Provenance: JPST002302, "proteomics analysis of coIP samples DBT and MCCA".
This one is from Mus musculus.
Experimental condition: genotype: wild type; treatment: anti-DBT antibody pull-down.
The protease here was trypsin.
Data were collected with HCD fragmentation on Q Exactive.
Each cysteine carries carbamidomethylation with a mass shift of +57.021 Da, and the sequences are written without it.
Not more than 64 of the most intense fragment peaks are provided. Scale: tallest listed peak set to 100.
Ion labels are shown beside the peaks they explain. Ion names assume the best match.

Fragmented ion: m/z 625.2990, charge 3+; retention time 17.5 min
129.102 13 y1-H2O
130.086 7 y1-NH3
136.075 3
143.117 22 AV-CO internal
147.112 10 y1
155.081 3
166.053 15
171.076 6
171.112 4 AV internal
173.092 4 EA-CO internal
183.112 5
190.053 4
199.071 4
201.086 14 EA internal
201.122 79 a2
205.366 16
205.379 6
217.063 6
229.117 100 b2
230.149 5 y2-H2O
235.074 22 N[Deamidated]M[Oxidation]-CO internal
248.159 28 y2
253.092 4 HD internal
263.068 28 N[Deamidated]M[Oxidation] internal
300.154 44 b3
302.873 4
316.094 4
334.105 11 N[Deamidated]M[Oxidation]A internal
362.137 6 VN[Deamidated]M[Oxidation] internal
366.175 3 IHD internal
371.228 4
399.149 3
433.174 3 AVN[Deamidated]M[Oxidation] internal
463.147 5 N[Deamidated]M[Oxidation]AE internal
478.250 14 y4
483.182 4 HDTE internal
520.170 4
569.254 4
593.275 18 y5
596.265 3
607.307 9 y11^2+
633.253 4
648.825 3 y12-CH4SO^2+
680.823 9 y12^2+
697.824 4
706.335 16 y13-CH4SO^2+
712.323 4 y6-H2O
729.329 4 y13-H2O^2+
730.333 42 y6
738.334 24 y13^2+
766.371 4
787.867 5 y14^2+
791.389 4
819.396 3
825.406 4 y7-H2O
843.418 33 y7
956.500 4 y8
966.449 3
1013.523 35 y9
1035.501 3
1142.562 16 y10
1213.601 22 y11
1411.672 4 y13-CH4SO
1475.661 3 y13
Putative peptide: VEAVN[Deamidated]M[Oxidation]AEGIIHDTETK
Estimated probability: 0.99
Molecular formula: C78H128N20O31S | Monoisotopic mass: 1872.8775 Da | Explained intensity: 85% | From protein: Stress-70 protein, mitochondrial (Hspa9, P38647) | Location: 579-595